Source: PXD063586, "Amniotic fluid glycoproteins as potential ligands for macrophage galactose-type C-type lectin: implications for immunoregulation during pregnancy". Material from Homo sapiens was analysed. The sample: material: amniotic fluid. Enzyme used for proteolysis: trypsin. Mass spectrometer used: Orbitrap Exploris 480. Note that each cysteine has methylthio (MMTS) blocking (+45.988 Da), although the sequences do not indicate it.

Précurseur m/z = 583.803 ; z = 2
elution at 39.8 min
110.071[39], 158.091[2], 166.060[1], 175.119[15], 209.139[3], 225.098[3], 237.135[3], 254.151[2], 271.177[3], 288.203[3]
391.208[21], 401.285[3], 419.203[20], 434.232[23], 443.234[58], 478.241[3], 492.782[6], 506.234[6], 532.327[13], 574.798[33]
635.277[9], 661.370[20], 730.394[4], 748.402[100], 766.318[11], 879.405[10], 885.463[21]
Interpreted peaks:
| m/z | ion |
|---|---|
| 175.119 | y1 |
| 288.203 | y2 |
| 401.285 | y3 |
| 532.327 | y4 |
| 661.370 | y5 |
| 748.402 | y6 |
| 885.463 | y7 |
| 443.234 | y7^2 |
| 419.203 | b4 |
| 506.234 | b5 |
| 635.277 | b6 |
| 766.318 | b7 |
| 879.405 | b8 |
| 158.091 | y1-NH3 |
| 271.177 | y2-NH3 |
| 730.394 | y6-H2O |
| 434.232 | y7-H2O^2 |
| 254.151 | a3 |
| 391.208 | a4 |
| 478.241 | a5 |
| 574.798 | parent-H2O^2 |
| 209.139 | internal-VH-CO |
| 225.098 | internal-HS |
| 237.135 | internal-VH |
| 110.071 | imm. H |
First choice: (-17.03)-QAVHSEMLLR
Confidence: 0.99
Elemental formula: C50H83N15O15S
Theoretical neutral mass: 1165.5914 Da
Explained intensity: 98%
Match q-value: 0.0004